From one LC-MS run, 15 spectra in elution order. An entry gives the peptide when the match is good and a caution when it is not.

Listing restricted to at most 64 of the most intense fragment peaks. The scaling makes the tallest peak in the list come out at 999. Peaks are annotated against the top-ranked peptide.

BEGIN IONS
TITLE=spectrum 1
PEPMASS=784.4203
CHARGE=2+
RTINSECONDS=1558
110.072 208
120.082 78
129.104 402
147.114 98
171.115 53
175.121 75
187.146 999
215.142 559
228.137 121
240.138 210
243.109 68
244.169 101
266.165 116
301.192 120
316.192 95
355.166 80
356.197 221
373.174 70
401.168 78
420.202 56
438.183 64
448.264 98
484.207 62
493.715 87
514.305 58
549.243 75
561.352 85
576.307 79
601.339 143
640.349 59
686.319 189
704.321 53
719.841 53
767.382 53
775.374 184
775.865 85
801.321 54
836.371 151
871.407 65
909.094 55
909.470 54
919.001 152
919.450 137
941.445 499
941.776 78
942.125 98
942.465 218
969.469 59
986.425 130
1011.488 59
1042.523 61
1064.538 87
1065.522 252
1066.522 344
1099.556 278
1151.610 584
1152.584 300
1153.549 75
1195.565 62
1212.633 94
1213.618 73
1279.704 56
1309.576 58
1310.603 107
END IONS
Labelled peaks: y10 = 1099.556, b3 = 356.197, y5 = 601.339, b2 = 228.137, y11 = 1212.633, y1 = 175.121, y9 = 1042.523, y4 = 514.305
Ranking:
* LNQLGTPQDSPELR | fairly high
Molecular formula: C66H110N20O24; Backbone bonds with an ion: 7 of 13; Observed mass: 1566.826 Da

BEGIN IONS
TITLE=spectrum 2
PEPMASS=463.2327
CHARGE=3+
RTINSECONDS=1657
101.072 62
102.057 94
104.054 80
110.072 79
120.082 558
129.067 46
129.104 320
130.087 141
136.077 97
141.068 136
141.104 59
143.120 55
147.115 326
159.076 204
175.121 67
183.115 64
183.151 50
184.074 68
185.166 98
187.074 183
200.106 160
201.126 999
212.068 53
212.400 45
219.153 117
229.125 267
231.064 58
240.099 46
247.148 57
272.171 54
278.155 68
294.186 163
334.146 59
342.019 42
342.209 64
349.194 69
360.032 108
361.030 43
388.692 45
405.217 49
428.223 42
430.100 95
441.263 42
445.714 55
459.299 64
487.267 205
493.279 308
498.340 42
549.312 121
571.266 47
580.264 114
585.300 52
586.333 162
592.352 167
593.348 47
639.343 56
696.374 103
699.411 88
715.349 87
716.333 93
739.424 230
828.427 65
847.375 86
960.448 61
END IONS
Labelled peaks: a2 = 201.126, y1 = 147.115, y1-H2O = 129.104, y1-NH3 = 130.087, y7 = 716.333, y8 = 847.375, immonium M = 104.054, immonium H = 110.072, immonium Q = 101.072, b9 = 960.448
Ranking:
* DLAQLMNSSGSHK | fairly high
Molecular formula: C56H94N18O21S; Backbone bonds with an ion: 4 of 12; Observed mass: 1386.676 Da

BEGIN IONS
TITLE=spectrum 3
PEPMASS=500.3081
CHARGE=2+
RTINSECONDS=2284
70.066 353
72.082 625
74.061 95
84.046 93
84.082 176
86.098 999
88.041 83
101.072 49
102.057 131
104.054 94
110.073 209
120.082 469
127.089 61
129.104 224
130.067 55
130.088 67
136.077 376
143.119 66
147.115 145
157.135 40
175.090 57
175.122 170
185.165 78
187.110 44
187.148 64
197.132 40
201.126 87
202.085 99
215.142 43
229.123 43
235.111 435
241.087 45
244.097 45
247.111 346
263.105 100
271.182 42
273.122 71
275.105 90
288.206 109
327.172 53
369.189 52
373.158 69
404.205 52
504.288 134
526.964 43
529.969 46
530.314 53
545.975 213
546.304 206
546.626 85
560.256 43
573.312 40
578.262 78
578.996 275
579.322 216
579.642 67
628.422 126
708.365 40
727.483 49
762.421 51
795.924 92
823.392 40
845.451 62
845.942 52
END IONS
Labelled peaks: immonium L/I = 86.098, immonium V = 72.082, y1 = 175.122, y5 = 628.422, y2 = 288.206, b2 = 202.085, immonium Q-NH3 = 84.046, b3 = 273.122, immonium Q = 101.072, y6 = 727.483, y2-NH3 = 271.182
Ranking:
* SNAVVQILR | low
Observed mass: 998.602 Da

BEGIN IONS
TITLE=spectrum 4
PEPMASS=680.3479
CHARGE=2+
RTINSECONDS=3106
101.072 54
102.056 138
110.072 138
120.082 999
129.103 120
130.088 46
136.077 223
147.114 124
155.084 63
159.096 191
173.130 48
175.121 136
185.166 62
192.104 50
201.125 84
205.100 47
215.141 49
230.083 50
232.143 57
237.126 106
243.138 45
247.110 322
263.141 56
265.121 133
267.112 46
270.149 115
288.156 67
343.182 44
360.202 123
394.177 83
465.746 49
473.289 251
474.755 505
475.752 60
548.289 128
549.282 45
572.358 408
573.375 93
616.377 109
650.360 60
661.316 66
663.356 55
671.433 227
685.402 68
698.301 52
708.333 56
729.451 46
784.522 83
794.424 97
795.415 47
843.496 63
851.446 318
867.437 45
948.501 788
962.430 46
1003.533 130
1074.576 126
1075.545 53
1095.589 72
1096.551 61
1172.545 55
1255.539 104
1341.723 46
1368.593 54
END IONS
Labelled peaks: immonium F = 120.082, y10 = 948.501, y10²⁺ = 474.755, b2-H2O = 247.110, y9 = 851.446, immonium Y = 136.077, y1 = 175.121, b2 = 265.121, y11²⁺ = 548.289, y7-H2O²⁺ = 360.202, a2 = 237.126, y8 = 794.424, internal TV = 201.125, b3-H2O = 394.177, internal PG = 155.084, y10-H2O²⁺ = 465.746, internal TV-CO = 173.130
Ranking:
* YTFPGGSGTVFAR | high
Molecular formula: C63H90N16O18; Backbone bonds with an ion: 5 of 12; Observed mass: 1358.681 Da

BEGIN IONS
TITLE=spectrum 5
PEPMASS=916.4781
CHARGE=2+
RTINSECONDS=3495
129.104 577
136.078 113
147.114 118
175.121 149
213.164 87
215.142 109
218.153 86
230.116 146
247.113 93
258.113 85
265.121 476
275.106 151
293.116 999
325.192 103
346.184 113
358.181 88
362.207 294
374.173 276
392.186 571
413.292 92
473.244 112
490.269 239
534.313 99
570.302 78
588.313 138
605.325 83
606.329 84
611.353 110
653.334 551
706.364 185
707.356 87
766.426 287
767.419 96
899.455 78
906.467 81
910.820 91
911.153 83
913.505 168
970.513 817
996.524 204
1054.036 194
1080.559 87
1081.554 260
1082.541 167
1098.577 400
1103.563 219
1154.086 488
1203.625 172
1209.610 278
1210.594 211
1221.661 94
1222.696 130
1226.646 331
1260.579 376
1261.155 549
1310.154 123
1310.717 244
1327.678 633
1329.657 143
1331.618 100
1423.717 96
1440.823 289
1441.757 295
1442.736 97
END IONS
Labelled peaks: b2 = 293.116, y9 = 970.513, y12 = 1327.678, y1-H2O = 129.104, b3 = 392.186, y6 = 653.334, a2 = 265.121, y10 = 1098.577, y11 = 1226.646, y4 = 362.207, y7 = 766.426, y11-NH3 = 1209.610, b3-H2O = 374.173, y10-NH3 = 1081.554, y5 = 490.269, b2-H2O = 275.106, internal TQ = 230.116, b5-H2O = 588.313, y1 = 147.114, immonium Y = 136.078, y5-NH3 = 473.244, internal LT = 215.142, internal VL = 213.164, y10-H2O = 1080.559, y2 = 218.153, b5 = 606.329
Ranking:
* EYVLTQQGFIYQGSAK | high
Molecular formula: C84H126N20O26; Backbone bonds with an ion: 12 of 15; Observed mass: 1830.942 Da

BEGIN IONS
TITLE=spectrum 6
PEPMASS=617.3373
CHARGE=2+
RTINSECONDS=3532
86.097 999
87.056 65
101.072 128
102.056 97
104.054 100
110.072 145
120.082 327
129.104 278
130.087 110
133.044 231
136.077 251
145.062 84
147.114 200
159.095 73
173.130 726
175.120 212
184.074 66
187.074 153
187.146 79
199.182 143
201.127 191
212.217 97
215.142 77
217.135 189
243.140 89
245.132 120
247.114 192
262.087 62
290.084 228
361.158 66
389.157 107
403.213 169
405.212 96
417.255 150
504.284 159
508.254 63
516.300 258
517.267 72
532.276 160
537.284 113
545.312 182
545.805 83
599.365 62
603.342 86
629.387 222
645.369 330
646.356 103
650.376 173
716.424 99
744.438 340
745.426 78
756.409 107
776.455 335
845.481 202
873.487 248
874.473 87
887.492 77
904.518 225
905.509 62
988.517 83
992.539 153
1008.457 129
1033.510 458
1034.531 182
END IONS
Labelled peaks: immonium L/I = 86.097, immonium F = 120.082, y1-H2O = 129.104, y8 = 845.481, y1 = 147.114, y10²⁺ = 545.312, y5 = 504.284, y9 = 992.539, y1-NH3 = 130.087, y7 = 716.424, immonium E = 102.056, y4 = 405.212, y6 = 603.342, b2 = 145.062, immonium N = 87.056
Ranking:
* GSPFELVVSGNK | high
Molecular formula: C55H88N14O18; Backbone bonds with an ion: 8 of 11; Observed mass: 1232.660 Da

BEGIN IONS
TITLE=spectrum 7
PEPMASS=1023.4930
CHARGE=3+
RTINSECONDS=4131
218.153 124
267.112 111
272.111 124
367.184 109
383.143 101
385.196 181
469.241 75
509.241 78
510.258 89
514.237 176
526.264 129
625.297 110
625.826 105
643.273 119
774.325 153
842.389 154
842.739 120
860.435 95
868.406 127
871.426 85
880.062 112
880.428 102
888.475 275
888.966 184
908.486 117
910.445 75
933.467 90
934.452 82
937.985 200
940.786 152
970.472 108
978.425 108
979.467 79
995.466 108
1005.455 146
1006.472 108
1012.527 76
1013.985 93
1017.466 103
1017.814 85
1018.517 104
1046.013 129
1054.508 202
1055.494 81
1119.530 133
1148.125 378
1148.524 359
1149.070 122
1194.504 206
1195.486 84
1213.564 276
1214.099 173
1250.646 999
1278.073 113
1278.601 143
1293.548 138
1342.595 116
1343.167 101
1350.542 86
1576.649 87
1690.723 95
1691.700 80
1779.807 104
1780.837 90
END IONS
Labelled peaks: y11 = 1250.646, y22²⁺ = 1213.564, b10 = 1194.504, y9 = 1054.508, y17²⁺ = 937.985, b3 = 385.196, b4 = 514.237, b6 = 774.325, b11 = 1293.548, y20²⁺ = 1119.530, y19²⁺ = 1046.013, y7 = 868.406, b2 = 272.111, y2 = 218.153, b5 = 643.273, b3-H2O = 367.184, b8 = 978.425, y11²⁺ = 625.826, precursor-H2O³⁺ = 1017.466, b15 = 1690.723, y4 = 510.258, b14 = 1576.649, precursor-NH3³⁺ = 1017.814, internal PENK = 469.241
Ranking:
* C[Pyro-carbamidomethyl]KLEEMGFTDVGPENKPVSVQETYEAK | medium
Observed mass: 3067.457 Da

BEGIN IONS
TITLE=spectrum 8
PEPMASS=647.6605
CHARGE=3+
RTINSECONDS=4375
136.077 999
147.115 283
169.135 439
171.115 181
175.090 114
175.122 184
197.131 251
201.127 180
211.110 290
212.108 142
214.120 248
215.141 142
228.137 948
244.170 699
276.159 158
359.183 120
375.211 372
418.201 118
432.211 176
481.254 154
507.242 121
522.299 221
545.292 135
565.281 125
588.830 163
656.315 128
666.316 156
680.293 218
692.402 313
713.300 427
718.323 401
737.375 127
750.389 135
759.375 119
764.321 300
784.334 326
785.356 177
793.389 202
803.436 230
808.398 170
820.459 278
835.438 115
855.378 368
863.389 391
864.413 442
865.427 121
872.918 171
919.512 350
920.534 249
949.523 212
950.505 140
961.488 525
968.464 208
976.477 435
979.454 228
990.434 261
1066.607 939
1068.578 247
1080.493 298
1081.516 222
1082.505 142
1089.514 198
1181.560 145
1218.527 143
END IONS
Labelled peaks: y15-NH3²⁺ = 864.413, a2 = 169.135, y8 = 990.434, b2 = 197.131, y9 = 1089.514, y1 = 175.122, y15²⁺ = 872.918, y14²⁺ = 808.398, y11²⁺ = 666.316, y10 = 1218.527, y6 = 759.375, b8-NH3 = 835.438
Ranking:
* PVEGNLLEVAC[Carbamidomethyl]HC[Carbamidomethyl]SSLR | medium
Observed mass: 1939.960 Da

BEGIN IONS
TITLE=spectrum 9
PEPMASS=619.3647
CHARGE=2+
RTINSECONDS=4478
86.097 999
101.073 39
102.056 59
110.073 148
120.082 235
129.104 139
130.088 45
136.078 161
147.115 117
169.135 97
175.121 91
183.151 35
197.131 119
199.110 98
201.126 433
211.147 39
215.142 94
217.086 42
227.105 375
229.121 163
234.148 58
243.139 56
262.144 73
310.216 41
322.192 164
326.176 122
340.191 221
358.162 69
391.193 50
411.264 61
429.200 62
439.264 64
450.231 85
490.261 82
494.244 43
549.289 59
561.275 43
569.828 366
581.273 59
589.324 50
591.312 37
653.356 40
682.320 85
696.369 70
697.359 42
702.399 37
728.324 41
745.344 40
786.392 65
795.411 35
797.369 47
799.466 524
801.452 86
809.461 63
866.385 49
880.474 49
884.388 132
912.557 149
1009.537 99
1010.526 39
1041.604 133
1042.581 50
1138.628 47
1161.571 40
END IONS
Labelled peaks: immonium L/I = 86.097, y7 = 799.466, y10²⁺ = 569.828, internal PEL = 340.191, y8 = 912.557, y1-H2O = 129.104, y9 = 1041.604, b3 = 326.176, b2 = 197.131, y1 = 147.115, a2 = 169.135, y4 = 490.261, y2 = 262.144, b4 = 439.264, a4 = 411.264, immonium E = 102.056, y5 = 589.324, y3 = 391.193, y10 = 1138.628, y1-NH3 = 130.088, internal PLV = 310.216, internal PLVVED = 653.356, y6 = 702.399
Ranking:
* VPELPLVVEDK | high
Molecular formula: C57H96N12O18; Backbone bonds with an ion: 10 of 10; Observed mass: 1236.715 Da

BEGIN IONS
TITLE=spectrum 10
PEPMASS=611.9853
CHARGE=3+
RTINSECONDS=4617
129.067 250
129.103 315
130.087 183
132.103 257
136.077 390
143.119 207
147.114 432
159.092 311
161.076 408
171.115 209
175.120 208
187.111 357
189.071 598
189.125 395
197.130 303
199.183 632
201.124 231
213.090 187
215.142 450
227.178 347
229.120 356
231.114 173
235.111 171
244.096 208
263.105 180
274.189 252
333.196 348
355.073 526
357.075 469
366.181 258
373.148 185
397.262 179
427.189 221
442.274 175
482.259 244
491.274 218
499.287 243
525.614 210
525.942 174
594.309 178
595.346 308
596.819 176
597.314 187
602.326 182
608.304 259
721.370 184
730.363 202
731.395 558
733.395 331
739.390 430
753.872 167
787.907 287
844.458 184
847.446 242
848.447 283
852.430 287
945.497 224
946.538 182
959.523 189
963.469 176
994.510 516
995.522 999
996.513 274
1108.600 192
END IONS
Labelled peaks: b2 = 189.071, y6 = 731.395, y1 = 147.114, y13²⁺ = 739.390, a2 = 161.076, y2 = 333.196, y1-H2O = 129.103, immonium W = 159.092, y14²⁺ = 787.907, y8²⁺ = 491.274, y14³⁺ = 525.614, y1-NH3 = 130.087, y10²⁺ = 596.819
Ranking:
* GMAPN[Deamidated]GLPNHIMAPVWK | medium
* GMAPNGLPN[Deamidated]HIMAPVWK | very low
The site of the modification is ambiguous.
Observed mass: 1832.934 Da

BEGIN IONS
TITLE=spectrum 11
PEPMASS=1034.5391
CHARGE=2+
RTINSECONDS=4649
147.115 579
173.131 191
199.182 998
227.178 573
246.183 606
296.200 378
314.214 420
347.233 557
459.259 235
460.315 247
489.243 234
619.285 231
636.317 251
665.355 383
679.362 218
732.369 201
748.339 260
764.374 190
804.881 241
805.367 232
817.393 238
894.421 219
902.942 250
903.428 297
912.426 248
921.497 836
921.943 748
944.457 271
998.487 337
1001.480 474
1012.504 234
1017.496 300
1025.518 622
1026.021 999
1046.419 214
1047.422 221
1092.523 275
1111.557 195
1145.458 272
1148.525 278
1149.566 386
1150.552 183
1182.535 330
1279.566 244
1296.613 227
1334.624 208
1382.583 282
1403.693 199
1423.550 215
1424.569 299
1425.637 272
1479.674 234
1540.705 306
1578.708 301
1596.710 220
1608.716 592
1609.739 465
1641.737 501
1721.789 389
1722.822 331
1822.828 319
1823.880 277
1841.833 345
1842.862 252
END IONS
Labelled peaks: precursor-NH3²⁺ = 1026.021, a2 = 199.182, precursor-H2O²⁺ = 1025.518, y2 = 246.183, b15 = 1608.716, y1 = 147.115, b2 = 227.178, y3 = 347.233, y15 = 1641.737, b16 = 1721.789, b6 = 665.355, b3-H2O = 296.200, y14 = 1540.705, y17-H2O = 1823.880, y17-H2O²⁺ = 912.426, y4 = 460.315, b14 = 1479.674, y13 = 1403.693
Ranking:
* LISLTDENALSGNEELTVK and a sodium ion in place of a proton (+21.982 Da), position not fixed by the fragments | fairly high
Observed mass: 2067.064 Da

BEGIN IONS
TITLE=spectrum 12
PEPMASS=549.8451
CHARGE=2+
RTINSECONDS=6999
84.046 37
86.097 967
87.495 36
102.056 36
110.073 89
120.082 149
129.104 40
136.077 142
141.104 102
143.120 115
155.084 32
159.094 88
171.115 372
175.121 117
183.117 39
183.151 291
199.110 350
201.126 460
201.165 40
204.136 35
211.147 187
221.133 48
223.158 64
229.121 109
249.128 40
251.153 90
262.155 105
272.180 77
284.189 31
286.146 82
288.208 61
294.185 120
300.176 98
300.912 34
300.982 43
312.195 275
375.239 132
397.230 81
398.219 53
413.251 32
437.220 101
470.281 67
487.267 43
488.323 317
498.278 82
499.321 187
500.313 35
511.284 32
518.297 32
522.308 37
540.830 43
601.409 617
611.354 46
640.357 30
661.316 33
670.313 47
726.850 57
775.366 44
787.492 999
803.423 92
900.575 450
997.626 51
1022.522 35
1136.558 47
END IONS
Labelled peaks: y6 = 787.492, immonium L/I = 86.097, y5 = 601.409, internal LS = 201.126, y7 = 900.575, a2 = 171.115, b2 = 199.110, y4 = 488.323, internal PL-CO = 183.151, b3 = 312.195, y8²⁺ = 499.321, internal PL = 211.147, y3 = 375.239, b3-H2O = 294.185, y1 = 175.121, y2 = 262.155, internal LW = 300.176, immonium W = 159.094, b4 = 498.278, internal PLW = 397.230, internal LW-CO = 272.180, a4 = 470.281, y8 = 997.626, internal LS-H2O = 183.117
Ranking:
* TPLWLLLSR | high
Molecular formula: C53H87N13O12; Backbone bonds with an ion: 8 of 8; Observed mass: 1097.676 Da

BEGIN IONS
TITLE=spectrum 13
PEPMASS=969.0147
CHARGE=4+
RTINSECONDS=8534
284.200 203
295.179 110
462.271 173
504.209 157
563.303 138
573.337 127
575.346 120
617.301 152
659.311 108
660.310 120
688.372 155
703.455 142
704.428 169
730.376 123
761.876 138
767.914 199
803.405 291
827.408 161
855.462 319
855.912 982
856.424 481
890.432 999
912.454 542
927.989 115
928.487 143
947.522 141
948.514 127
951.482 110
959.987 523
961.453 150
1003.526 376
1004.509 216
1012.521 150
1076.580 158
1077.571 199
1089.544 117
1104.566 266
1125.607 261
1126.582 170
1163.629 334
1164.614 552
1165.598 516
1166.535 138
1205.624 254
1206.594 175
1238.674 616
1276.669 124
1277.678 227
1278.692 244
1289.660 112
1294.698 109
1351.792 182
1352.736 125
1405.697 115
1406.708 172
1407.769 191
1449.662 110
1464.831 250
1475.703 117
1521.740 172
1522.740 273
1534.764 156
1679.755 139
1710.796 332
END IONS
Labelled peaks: y8 = 890.432, b11 = 1238.674, y9 = 1003.526, y7 = 803.405, y10 = 1104.566, y11 = 1205.624, b13 = 1464.831, b12 = 1351.792, internal PYEN = 504.209, y6 = 688.372, internal PYENL = 617.301, y15 = 1679.755, y5 = 573.337, y13 = 1449.662, y12-NH3²⁺ = 659.311
Ranking:
* LIPSSLVDHLYLLPYENLLTEDETTISDDVDIAR | fairly high
Molecular formula: C173H274N40O60; Backbone bonds with an ion: 12 of 33; Observed mass: 3872.030 Da

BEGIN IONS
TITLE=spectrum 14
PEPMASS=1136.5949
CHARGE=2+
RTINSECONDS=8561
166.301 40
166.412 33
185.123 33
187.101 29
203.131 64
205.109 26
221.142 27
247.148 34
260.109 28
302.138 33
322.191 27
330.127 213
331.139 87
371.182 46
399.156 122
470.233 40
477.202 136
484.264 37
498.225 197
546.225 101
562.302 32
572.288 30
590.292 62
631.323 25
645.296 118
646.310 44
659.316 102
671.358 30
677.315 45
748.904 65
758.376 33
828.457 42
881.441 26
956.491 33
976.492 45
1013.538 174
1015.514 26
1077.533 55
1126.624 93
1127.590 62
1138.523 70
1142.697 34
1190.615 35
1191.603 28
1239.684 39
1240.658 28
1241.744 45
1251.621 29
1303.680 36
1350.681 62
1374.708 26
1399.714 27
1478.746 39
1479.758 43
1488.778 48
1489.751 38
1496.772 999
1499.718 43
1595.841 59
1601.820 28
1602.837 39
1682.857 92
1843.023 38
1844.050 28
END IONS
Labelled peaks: y14 = 1496.772, b3 = 330.127, y10 = 1013.538, b4 = 477.202, b6-H2O = 659.316, y11 = 1126.624, y16 = 1682.857, y14²⁺ = 748.904, precursor-H2O²⁺ = 1127.590, b5 = 590.292, y15 = 1595.841, b6 = 677.315, y14-NH3 = 1479.758, y8 = 828.457, y12 = 1239.684, y14-H2O = 1478.746, b7-H2O = 758.376, a3 = 302.138, y9 = 956.491, y13 = 1399.714
Ranking:
* DDVFLSVPC[Carbamidomethyl]ILGQN[Ammonia-loss]GISDLVK | low
Observed mass: 2271.175 Da

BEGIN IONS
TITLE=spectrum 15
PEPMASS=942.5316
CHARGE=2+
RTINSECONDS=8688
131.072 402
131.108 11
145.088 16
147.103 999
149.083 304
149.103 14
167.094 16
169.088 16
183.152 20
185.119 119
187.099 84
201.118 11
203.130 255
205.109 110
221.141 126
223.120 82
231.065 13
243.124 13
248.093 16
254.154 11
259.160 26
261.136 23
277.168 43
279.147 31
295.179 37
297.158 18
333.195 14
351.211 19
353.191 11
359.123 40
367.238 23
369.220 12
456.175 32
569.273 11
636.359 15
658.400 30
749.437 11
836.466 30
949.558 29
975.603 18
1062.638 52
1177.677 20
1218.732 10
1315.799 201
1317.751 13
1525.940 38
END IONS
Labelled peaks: y13 = 1315.799, y10 = 1062.638, b3 = 359.123, y15 = 1525.940, b4 = 456.175, y13²⁺ = 658.400, y8 = 836.466, y9 = 949.558, y6 = 636.359, b2 = 231.065, b5 = 569.273, y7 = 749.437, y12 = 1218.732
Ranking:
* DDQPLPGVLLSLSGGLFR | fairly high
Molecular formula: C85H138N22O26; Backbone bonds with an ion: 10 of 17; Observed mass: 1883.049 Da

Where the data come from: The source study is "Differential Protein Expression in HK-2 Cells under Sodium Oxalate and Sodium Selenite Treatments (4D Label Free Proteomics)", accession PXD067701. The origin of the sample is Homo sapiens. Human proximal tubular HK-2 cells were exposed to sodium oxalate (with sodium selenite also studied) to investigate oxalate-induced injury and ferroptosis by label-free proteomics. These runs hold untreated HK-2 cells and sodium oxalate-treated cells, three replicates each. Sample conditions: strain: HK-2; material: cells. Proteolytic enzyme: trypsin. Which instrument and fragmentation? Q Exactive and HCD.